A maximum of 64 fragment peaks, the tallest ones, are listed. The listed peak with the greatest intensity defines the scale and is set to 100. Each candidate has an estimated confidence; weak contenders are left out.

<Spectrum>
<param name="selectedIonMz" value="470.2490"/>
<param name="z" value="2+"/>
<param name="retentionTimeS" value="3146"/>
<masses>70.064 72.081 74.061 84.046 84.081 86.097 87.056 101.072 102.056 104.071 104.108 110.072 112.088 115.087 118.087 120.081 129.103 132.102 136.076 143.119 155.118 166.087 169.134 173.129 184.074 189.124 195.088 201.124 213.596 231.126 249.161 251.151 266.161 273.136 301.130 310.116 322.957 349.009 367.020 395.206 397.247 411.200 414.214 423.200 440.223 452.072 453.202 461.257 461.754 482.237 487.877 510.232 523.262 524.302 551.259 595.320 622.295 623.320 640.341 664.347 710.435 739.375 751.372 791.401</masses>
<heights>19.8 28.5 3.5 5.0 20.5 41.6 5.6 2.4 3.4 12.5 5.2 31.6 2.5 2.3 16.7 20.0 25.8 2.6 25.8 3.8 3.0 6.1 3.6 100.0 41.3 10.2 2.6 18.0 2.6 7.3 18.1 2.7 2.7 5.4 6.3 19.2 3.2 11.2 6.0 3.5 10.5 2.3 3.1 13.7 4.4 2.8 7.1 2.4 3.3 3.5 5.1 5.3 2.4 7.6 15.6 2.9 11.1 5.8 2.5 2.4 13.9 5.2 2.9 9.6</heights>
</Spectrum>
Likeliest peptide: SLDGHLQAV 95%
Calculated mass: 938.4821 Da
Error: +1.4 ppm
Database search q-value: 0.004
Source protein: NGFI-A-binding protein 2 (NAB2, Q15742)
Order taken from the database: S1-L2, D3-H5
Ions assigned: 72.081 = immonium V, 84.046 = immonium Q-17, 86.097 = immonium L/I, 101.072 = immonium Q, 110.072 = immonium H, 118.087 = y1, 173.129 = a2, 189.124 = y2, 201.124 = b2, 310.116 = DGH internal, 423.200 = LDGH internal, 482.237 = a5, 510.232 = b5, 595.320 = a6, 623.320 = b6, 739.375 = y7, 751.372 = b7

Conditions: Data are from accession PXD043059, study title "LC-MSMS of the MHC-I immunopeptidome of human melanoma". Sample origin: Homo sapiens. The sample: extract: MHC class I immunoprecipitated peptides. Enzyme: none (no digestion step). The data come from orbitrap.